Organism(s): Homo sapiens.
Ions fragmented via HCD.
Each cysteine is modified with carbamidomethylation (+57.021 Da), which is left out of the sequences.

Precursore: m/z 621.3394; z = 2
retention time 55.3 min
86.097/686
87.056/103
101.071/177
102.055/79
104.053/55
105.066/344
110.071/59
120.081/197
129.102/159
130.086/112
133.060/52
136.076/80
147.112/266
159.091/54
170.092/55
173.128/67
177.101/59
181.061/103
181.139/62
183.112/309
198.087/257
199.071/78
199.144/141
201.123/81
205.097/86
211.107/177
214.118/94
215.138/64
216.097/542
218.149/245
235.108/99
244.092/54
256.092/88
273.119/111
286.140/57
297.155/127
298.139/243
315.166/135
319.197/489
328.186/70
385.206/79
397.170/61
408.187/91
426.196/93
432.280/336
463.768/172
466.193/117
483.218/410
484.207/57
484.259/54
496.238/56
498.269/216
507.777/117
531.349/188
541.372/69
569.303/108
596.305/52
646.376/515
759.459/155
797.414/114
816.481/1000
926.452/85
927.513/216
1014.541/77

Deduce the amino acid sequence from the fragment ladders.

The precursor at m/z 621.3394, charge 2+, has a neutral mass of 1240.664 Da.

y ions, from the C-terminus, starting at water plus a proton (19.018):
y1 147.112: +128.094 = K
y2 218.149: +71.037 = A
y3 319.197: +101.048 = T
y4 432.280: +113.083 = L/I
y5 531.349: +99.069 = V
y6 646.376: +115.027 = D
y7 759.459: +113.083 = L/I
y8 816.481: +57.022 = G
Whole peptide (MH+) minus the last y ion: 425.19 = a gap that this step does not resolve

The b series is read from the N-terminus and starts from a proton (1.007):
b(n) 211.107: +210.100 = a gap that this step does not resolve
b(n) 298.139: +87.032 = S
b(n) 426.196: +128.057 = Q
b(n) 483.218: +57.022 = G
b(n) 596.305: +113.087 = L/I

Sequence with mass gaps: <gap 210.100>SQGLDVLTAK. L = Leu or Ile.

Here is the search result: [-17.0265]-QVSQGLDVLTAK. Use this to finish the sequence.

210.100 Da is [-17.0265]-QV, whose residues add up to 210.100.
Calculated mass 1240.666 Da; observed 1240.664 Da.

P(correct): 0.99
Labelled peaks:
m/z 147.11: y1
m/z 218.15: y2
m/z 319.20: y3
m/z 432.28: y4
m/z 531.35: y5
m/z 646.38: y6
m/z 759.46: y7
m/z 816.48: y8
m/z 211.11: b2
m/z 298.14: b3
m/z 426.20: b4
m/z 483.22: b5
m/z 596.31: b6
m/z 129.10: y1-H2O
m/z 130.09: y1-NH3
m/z 201.12: y2-NH3
m/z 927.51: y9-NH3
m/z 463.77: y9-H2O++
m/z 1014.54: y10-NH3
m/z 507.78: y10-NH3++
m/z 408.19: b4-H2O
m/z 466.19: b5-NH3
m/z 183.11: a2
m/z 198.09: int. SQ-H2O
m/z 215.14: int. LT
m/z 216.10: int. SQ
m/z 273.12: int. SQG
m/z 286.14: int. GLD
m/z 297.16: int. VSQ-H2O
m/z 315.17: int. VSQ
m/z 328.19: int. LDV
m/z 385.21: int. GLDV
m/z 86.10: imm(L/I)
m/z 101.07: imm(Q)